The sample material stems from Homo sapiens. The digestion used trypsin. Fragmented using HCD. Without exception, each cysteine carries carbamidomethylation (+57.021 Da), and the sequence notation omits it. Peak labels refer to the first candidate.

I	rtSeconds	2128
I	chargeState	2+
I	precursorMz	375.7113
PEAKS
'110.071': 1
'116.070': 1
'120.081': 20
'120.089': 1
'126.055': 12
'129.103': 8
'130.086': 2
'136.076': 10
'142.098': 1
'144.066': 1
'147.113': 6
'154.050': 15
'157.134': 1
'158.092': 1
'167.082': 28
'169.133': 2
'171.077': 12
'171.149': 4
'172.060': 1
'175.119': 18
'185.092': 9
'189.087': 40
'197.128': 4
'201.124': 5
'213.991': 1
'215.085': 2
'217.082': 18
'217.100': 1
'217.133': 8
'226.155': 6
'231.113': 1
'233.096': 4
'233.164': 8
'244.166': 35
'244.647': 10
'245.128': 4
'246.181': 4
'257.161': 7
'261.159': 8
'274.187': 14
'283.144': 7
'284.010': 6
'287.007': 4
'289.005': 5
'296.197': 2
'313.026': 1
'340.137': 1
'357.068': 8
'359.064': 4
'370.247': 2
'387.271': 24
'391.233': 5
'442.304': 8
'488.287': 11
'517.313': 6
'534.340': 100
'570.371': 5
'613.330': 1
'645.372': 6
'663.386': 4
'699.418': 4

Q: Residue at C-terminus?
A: Arginine, i.e. R.

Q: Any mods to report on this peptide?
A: Modifications to report: none.

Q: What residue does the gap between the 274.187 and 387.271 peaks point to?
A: For a gap of 113.084, the match is leucine or isoleucine (L/I), with residue mass 113.084.

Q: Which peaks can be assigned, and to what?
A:
imm F: 120.08
y1-NH3: 158.09
y1: 175.12
a2: 189.09
b2: 217.08
int. FL-CO: 233.16
y2-NH3: 257.16
int. FL: 261.16
y2: 274.19
y3-NH3: 370.25
y3: 387.27
y4-NH3: 517.31
y4: 534.34
y5-H2O: 645.37
y5: 663.39

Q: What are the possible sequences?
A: SEFLVR
ID confidence: very strong

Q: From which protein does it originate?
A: Transcriptional regulator protein Pur-beta (PURB, Q96QR8), residues 121 to 126 (other genes whose proteins hold it: 1).

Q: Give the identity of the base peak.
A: It is y4 at m/z 534.340: the last 4 residues (FLVR), charge 1+.

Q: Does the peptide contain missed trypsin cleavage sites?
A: None present.